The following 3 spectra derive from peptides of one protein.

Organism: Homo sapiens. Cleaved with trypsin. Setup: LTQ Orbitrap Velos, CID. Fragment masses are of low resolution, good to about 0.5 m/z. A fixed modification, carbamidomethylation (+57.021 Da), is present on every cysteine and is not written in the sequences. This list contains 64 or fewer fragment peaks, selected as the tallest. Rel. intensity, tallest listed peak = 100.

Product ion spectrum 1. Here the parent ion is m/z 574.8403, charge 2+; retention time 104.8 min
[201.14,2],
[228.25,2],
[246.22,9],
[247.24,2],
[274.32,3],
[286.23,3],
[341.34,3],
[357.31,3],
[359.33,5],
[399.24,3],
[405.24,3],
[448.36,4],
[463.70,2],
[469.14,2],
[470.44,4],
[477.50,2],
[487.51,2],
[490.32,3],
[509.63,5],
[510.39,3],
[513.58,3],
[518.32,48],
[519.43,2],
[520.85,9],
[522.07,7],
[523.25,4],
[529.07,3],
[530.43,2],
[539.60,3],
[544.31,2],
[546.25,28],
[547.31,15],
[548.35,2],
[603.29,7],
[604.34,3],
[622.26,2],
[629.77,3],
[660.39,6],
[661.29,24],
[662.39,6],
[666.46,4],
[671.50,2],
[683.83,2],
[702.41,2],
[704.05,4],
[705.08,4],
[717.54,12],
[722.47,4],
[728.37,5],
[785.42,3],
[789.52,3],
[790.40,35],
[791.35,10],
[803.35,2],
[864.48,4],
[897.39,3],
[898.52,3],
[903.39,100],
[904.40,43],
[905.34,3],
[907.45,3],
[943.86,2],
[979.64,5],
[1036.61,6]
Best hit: LK[+4.0251]LEDFFAR[+6.0201] (prob. 0.99)
Explained peaks:
[201.14,2] (n/a),
[228.25,2] (b2-18),
[246.22,9] (b2),
[247.24,2] (n/a),
[274.32,3] (n/a),
[286.23,3] (n/a),
[341.34,3] (b3-18),
[357.31,3] (n/a),
[359.33,5] (b3),
[399.24,3] (y3),
[405.24,3] (n/a),
[448.36,4] (n/a),
[463.70,2] (n/a),
[469.14,2] (n/a),
[470.44,4] (n/a),
[477.50,2] (n/a),
[487.51,2] (n/a),
[490.32,3] (n/a),
[509.63,5] (n/a),
[510.39,3] (n/a),
[513.58,3] (n/a),
[518.32,48] (y8^2+),
[519.43,2] (n/a),
[520.85,9] (n/a),
[522.07,7] (n/a),
[523.25,4] (n/a),
[529.07,3] (n/a),
[530.43,2] (n/a),
[539.60,3] (n/a),
[544.31,2] (n/a),
[546.25,28] (y4),
[547.31,15] (n/a),
[548.35,2] (n/a),
[603.29,7] (b5),
[604.34,3] (b5 iso1),
[622.26,2] (n/a),
[629.77,3] (n/a),
[660.39,6] (n/a),
[661.29,24] (y5),
[662.39,6] (y5 iso1),
[666.46,4] (n/a),
[671.50,2] (n/a),
[683.83,2] (n/a),
[702.41,2] (n/a),
[704.05,4] (n/a),
[705.08,4] (n/a),
[717.54,12] (n/a),
[722.47,4] (n/a),
[728.37,5] (n/a),
[785.42,3] (n/a),
[789.52,3] (n/a),
[790.40,35] (y6),
[791.35,10] (y6 iso1),
[803.35,2] (n/a),
[864.48,4] (n/a),
[897.39,3] (b7),
[898.52,3] (n/a),
[903.39,100] (y7),
[904.40,43] (y7 iso1),
[905.34,3] (n/a),
[907.45,3] (n/a),
[943.86,2] (n/a),
[979.64,5] (n/a),
[1036.61,6] (n/a)

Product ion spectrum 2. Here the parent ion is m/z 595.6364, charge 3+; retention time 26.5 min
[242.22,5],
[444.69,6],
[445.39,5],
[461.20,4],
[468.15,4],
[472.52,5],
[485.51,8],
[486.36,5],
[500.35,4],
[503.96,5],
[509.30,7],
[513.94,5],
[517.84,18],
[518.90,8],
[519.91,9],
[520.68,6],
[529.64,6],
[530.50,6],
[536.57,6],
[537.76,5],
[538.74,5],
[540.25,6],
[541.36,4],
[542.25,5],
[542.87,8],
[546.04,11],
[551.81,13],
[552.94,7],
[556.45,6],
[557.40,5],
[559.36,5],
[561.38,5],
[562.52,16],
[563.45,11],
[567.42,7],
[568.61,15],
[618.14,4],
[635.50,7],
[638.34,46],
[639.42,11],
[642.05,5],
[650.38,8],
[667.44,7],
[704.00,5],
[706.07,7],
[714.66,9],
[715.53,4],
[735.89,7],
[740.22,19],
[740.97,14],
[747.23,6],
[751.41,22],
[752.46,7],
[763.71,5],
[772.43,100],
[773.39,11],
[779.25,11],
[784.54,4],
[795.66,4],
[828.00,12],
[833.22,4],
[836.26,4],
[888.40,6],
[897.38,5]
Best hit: LNSHM[+15.9949]NALHLGSQANR[+6.0201] (prob. 0.99)
Explained peaks:
[242.22,5] (n/a),
[444.69,6] (n/a),
[445.39,5] (n/a),
[461.20,4] (n/a),
[468.15,4] (n/a),
[472.52,5] (n/a),
[485.51,8] (n/a),
[486.36,5] (n/a),
[500.35,4] (n/a),
[503.96,5] (n/a),
[509.30,7] (n/a),
[513.94,5] (n/a),
[517.84,18] (b9^2+),
[518.90,8] (n/a),
[519.91,9] (n/a),
[520.68,6] (n/a),
[529.64,6] (n/a),
[530.50,6] (n/a),
[536.57,6] (n/a),
[537.76,5] (n/a),
[538.74,5] (n/a),
[540.25,6] (n/a),
[541.36,4] (n/a),
[542.25,5] (n/a),
[542.87,8] (n/a),
[546.04,11] (n/a),
[551.81,13] (n/a),
[552.94,7] (n/a),
[556.45,6] (n/a),
[557.40,5] (n/a),
[559.36,5] (n/a),
[561.38,5] (n/a),
[562.52,16] (n/a),
[563.45,11] (n/a),
[567.42,7] (n/a),
[568.61,15] (n/a),
[618.14,4] (n/a),
[635.50,7] (n/a),
[638.34,46] (y6),
[639.42,11] (y6 iso1),
[642.05,5] (n/a),
[650.38,8] (n/a),
[667.44,7] (y12^2+),
[704.00,5] (n/a),
[706.07,7] (n/a),
[714.66,9] (n/a),
[715.53,4] (n/a),
[735.89,7] (y13^2+),
[740.22,19] (n/a),
[740.97,14] (n/a),
[747.23,6] (n/a),
[751.41,22] (y7),
[752.46,7] (y7 iso1),
[763.71,5] (n/a),
[772.43,100] (n/a),
[773.39,11] (n/a),
[779.25,11] (y14^2+),
[784.54,4] (n/a),
[795.66,4] (n/a),
[828.00,12] (n/a),
[833.22,4] (n/a),
[836.26,4] (n/a),
[888.40,6] (y8),
[897.38,5] (b8)

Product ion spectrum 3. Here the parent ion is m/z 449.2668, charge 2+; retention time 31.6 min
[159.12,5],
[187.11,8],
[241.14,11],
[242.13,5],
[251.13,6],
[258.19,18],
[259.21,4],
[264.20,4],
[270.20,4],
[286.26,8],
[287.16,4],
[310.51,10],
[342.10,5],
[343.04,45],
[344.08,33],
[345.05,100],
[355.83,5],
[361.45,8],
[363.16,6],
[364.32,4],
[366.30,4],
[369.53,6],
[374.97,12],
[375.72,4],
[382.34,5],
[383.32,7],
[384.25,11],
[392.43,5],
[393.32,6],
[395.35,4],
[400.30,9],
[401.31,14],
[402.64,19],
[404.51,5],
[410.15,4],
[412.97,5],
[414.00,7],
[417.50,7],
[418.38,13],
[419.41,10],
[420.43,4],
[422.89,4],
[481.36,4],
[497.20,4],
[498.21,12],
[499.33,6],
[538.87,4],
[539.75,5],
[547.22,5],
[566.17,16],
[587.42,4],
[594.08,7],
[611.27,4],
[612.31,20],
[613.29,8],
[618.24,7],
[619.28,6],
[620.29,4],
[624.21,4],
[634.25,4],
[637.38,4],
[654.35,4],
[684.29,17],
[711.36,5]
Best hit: WVNPHK[+4.0251]L (prob. 0.99)
Explained peaks:
[159.12,5] (n/a),
[187.11,8] (n/a),
[241.14,11] (n/a),
[242.13,5] (n/a),
[251.13,6] (n/a),
[258.19,18] (a2),
[259.21,4] (n/a),
[264.20,4] (y2),
[270.20,4] (n/a),
[286.26,8] (b2),
[287.16,4] (n/a),
[310.51,10] (n/a),
[342.10,5] (n/a),
[343.04,45] (n/a),
[344.08,33] (n/a),
[345.05,100] (n/a),
[355.83,5] (n/a),
[361.45,8] (n/a),
[363.16,6] (n/a),
[364.32,4] (n/a),
[366.30,4] (n/a),
[369.53,6] (n/a),
[374.97,12] (n/a),
[375.72,4] (n/a),
[382.34,5] (b3-18),
[383.32,7] (n/a),
[384.25,11] (n/a),
[392.43,5] (n/a),
[393.32,6] (n/a),
[395.35,4] (n/a),
[400.30,9] (b3),
[401.31,14] (y3),
[402.64,19] (n/a),
[404.51,5] (n/a),
[410.15,4] (n/a),
[412.97,5] (n/a),
[414.00,7] (n/a),
[417.50,7] (n/a),
[418.38,13] (n/a),
[419.41,10] (n/a),
[420.43,4] (n/a),
[422.89,4] (n/a),
[481.36,4] (y4-17),
[497.20,4] (b4),
[498.21,12] (y4),
[499.33,6] (n/a),
[538.87,4] (n/a),
[539.75,5] (n/a),
[547.22,5] (n/a),
[566.17,16] (n/a),
[587.42,4] (n/a),
[594.08,7] (n/a),
[611.27,4] (n/a),
[612.31,20] (y5),
[613.29,8] (y5 iso1),
[618.24,7] (n/a),
[619.28,6] (n/a),
[620.29,4] (n/a),
[624.21,4] (n/a),
[634.25,4] (b5),
[637.38,4] (n/a),
[654.35,4] (n/a),
[684.29,17] (n/a),
[711.36,5] (n/a)

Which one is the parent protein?
Glucose-6-phosphate 1-dehydrogenase (G6PD, P11413).

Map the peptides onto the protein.
LKLEDFFAR (96-104), LNSHMNALHLGSQANR (121-136), WVNPHKL (509-515).

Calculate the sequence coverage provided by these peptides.
The coverage comes to 32 of 515 residues, or 6%.